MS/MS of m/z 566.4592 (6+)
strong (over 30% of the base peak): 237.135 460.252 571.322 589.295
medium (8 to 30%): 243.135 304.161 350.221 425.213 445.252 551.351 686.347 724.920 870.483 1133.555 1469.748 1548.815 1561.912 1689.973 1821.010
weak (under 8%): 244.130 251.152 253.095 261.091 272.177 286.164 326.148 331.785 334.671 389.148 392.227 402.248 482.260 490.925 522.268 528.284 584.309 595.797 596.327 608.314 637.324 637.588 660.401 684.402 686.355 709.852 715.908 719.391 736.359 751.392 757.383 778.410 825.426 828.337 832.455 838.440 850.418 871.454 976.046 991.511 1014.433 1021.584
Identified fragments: b2 at 237.14; int. GSV at 244.13; y2 at 304.16; y6-H2O(2+) at 334.67; b3 at 350.22; y7(2+) at 425.21; y4 at 460.25; b15(3+) at 528.28; y5 at 589.30; y6 at 686.35; b8 at 871.45; b14 at 1469.75
What it could be:
1) VHLGSVFMPHGLGHLLGIDVHDVGGYPEGVER (confidence 0.90)
Mods: none
Calculated monoisotopic mass: 3392.7088 Da
Bond coverage: 10 of 31
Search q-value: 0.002
Species: Danio rerio
Neutral mass: 3392.712 Da
Order not fixed by the main ion series: V1-H2, G4-M8, P9-H14, L16-G25, G29-V30, E31-R32

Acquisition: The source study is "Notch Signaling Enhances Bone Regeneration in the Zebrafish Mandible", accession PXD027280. Derived from Danio rerio. Conditions of this sample: material: regenerating mandible tissue. Proteins were subjected to digestion with trypsin. Measured on Q Exactive HF. Fragment m/z values are singly charged equivalents where a charge could be assigned, and as recorded otherwise.